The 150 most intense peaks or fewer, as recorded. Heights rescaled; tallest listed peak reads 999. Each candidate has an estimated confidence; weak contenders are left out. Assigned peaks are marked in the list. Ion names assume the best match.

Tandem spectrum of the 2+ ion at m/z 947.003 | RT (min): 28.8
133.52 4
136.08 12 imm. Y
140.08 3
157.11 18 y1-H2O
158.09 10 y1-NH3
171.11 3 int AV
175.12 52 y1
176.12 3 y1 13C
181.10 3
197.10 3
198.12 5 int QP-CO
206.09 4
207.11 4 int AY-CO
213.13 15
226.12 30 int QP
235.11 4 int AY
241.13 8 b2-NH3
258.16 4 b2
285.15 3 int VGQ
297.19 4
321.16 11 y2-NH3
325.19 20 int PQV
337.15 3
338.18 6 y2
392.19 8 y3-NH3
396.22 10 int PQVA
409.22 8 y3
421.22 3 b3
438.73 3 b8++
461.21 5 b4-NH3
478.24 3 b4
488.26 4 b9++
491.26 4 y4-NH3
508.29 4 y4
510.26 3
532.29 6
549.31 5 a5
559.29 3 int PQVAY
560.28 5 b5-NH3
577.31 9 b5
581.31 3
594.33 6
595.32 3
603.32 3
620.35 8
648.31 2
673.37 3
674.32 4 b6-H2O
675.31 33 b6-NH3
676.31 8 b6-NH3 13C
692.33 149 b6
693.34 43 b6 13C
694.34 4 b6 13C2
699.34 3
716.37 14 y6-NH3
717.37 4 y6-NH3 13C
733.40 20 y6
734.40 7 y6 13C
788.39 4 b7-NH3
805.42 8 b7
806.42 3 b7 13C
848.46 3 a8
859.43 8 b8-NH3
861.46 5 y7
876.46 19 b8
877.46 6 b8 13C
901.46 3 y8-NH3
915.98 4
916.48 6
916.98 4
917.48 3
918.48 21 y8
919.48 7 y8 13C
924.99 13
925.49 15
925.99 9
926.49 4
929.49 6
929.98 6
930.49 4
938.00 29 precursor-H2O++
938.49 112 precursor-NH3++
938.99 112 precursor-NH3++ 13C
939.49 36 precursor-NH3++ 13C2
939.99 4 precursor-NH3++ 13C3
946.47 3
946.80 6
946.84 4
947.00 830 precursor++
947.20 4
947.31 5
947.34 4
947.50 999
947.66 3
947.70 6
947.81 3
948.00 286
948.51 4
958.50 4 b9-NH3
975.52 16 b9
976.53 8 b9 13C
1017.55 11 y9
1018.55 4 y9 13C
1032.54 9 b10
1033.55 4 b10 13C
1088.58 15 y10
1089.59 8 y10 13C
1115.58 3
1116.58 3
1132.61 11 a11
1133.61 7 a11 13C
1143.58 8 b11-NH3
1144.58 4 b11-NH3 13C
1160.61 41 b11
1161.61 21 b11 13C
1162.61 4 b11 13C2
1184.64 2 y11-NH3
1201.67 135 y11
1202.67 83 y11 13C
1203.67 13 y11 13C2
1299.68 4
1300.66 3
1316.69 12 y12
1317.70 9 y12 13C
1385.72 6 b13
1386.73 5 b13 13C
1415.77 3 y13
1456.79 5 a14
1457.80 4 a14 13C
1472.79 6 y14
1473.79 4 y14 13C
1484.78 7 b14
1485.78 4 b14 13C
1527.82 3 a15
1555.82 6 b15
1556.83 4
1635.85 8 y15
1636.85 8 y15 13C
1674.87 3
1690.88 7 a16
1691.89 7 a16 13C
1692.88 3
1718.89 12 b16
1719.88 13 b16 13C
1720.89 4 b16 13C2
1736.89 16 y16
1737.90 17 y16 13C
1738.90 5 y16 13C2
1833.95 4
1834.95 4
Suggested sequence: RTYGVDLAVGQPQVAYR (very strong)
Modifications: none
Formula: C84H133N25O25
Theoretical neutral mass: 1891.9904 Da
Share of listed intensity explained: 61%
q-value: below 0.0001
Source protein: Elongation factor G (fusA, B6ENH1)
Protein positions: 464-480
Order not fixed by the main ion series: P12-Q13

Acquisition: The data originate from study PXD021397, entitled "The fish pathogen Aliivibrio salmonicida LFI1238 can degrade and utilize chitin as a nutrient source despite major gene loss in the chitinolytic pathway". Organism: Aliivibrio salmonicida LFI1238. Sample details: strain: LFI1238; medium: minimal medium with 1% beta-chitin as sole carbon source; time: mid-exponential phase. Proteins were cut into peptides with trypsin. Which instrument and fragmentation? Q Exactive and HCD.